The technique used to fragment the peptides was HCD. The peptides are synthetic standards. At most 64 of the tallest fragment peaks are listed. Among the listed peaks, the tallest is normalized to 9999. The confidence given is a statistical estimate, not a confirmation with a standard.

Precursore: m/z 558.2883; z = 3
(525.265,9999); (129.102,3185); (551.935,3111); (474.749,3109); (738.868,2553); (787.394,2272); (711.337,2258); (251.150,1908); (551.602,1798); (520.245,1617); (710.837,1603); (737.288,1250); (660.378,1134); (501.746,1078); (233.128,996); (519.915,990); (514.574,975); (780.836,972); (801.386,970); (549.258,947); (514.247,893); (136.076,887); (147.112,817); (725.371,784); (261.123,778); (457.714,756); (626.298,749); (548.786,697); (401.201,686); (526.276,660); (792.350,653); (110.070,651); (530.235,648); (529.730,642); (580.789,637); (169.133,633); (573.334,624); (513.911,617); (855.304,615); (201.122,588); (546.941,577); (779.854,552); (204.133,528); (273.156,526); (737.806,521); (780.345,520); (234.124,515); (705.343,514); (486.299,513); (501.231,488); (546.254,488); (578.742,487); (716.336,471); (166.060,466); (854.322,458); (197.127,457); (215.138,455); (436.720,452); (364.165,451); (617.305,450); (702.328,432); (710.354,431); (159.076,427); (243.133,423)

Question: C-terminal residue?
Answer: Arginine, i.e. R.

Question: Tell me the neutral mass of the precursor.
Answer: The calculation (m/z − 1.00728) × 3 returns 1671.843 Da.

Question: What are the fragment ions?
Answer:
mz,ion
169.133,a2
197.127,b2
474.749,y8^2
486.299,y4
525.265,y14^3
573.334,y5
580.789,y10^2
710.354,y12^2
725.371,b7
738.868,y13^2
787.394,y14^2

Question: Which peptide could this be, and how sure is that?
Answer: VPGMKPDC[+57.0215]KSSPITR
Probability: 0.99